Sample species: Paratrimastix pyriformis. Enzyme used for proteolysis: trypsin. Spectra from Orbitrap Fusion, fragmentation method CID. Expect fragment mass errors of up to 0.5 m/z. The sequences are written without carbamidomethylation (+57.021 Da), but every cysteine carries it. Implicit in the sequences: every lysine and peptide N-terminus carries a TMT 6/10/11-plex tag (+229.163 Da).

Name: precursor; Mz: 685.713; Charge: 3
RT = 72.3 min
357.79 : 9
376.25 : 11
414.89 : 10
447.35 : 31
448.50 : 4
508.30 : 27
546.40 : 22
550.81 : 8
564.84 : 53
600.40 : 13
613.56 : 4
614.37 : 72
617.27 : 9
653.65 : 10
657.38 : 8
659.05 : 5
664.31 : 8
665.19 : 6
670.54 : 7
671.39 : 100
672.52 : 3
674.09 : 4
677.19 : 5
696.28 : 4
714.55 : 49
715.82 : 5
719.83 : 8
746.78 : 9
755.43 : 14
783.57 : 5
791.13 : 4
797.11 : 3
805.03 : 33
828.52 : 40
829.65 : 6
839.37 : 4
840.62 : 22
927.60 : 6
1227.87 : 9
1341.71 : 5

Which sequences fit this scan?
HCQAAAM[Oxidation]LVNPAVAK
Reliability: 0.99
Also possible: none found

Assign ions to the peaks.
  357.79 y5++
  376.25 y1
  414.89 y6++
  447.35 y2
  448.50 y2 isotope
  508.30 b7++
  546.40 y3
  564.84 b8++
  600.40 y4-NH3
  614.37 b9++
  617.27 y4
  671.39 b10++
  714.55 y5
  719.83 b11++
  746.78 b12-H2O++ or b12-NH3++
  755.43 b12++
  805.03 b13++
  828.52 y6
  829.65 y6 isotope
  840.62 b14++
  927.60 y7
  1341.71 b10